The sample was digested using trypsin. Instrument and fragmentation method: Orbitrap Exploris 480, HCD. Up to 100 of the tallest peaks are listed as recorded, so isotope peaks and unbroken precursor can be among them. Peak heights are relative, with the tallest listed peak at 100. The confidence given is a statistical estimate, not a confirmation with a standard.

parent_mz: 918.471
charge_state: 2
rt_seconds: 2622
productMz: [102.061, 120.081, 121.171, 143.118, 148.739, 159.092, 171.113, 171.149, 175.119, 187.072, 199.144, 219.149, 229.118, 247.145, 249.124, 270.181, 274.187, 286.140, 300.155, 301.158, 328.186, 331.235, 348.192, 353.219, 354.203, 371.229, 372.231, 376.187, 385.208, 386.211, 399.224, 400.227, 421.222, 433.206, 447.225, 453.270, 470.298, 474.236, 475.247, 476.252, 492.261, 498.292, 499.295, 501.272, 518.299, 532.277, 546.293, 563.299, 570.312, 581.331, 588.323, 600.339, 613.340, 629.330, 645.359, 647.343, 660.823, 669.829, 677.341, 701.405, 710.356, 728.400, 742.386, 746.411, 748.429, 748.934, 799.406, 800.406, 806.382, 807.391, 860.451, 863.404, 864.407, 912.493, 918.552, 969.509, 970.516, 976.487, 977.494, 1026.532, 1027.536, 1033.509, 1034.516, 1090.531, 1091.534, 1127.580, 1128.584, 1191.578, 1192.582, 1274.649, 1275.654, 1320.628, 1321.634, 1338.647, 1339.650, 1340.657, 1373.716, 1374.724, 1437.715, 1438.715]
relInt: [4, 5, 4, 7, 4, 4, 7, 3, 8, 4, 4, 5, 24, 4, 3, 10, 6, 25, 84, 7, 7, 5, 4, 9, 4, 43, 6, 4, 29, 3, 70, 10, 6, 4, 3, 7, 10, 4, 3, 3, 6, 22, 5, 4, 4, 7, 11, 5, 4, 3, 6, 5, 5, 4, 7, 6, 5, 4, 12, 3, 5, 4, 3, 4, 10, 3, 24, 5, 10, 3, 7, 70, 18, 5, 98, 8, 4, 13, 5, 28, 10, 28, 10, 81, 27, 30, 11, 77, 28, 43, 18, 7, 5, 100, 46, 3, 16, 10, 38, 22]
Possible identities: {"LDAVVFTGGIGENAAM[Oxidation]VR": "confident"}
Mods: oxidation on M16
Theoretical neutral mass: 1834.9247 Da
Matched intensity: 84%
Cleavages seen: 16 of 17
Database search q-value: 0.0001
Fragment matches: 120.081 [F immonium], 143.118 [internal AV-28], 171.113 [internal AV], 171.149 [internal VV-28], 175.119 [y1], 187.072 [internal DA], 199.144 [internal VV], 219.149 [internal VF-28], 229.118 [b2], 247.145 [internal VF], 249.124 [internal FT], 270.181 [internal AVV], 274.187 [y2], 286.140 [internal DAV], 300.155 [b3], 301.158 [b3+i], 348.192 [internal VFT], 371.229 [a4], 372.231 [a4+i], 385.208 [internal DAVV], 386.211 [internal DAVV+i], 399.224 [b4], 400.227 [b4+i], 421.222 [y3], 470.298 [a5], 492.261 [y4], 498.292 [b5], 499.295 [y5-64], 563.299 [y5], 613.340 [y6-64], 645.359 [b6], 660.823 [y13-18^2], 669.829 [y13^2], 677.341 [y6], 710.356 [y14-18^2], 728.400 [b7-18], 742.386 [y7-64], 746.411 [b7], 799.406 [y8-64], 800.406 [y8-64+i], 806.382 [y7], 807.391 [y7+i], 860.451 [b9], 863.404 [y8], 864.407 [y8+i], 912.493 [y9-64], 969.509 [y10-64], 970.516 [y10-64+i], 976.487 [y9], 977.494 [y9+i], 1026.532 [y11-64], 1027.536 [y11-64+i], 1033.509 [y10], 1034.516 [y10+i], 1090.531 [y11], 1091.534 [y11+i], 1127.580 [y12-64], 1128.584 [y12-64+i], 1191.578 [y12], 1192.582 [y12+i], 1274.649 [y13-64], 1275.654 [y13-64+i], 1320.628 [y13-18], 1321.634 [y13-18+i], 1338.647 [y13], 1339.650 [y13+i], 1340.657 [y13+2i], 1373.716 [y14-64], 1374.724 [y14-64+i], 1437.715 [y14], 1438.715 [y14+i]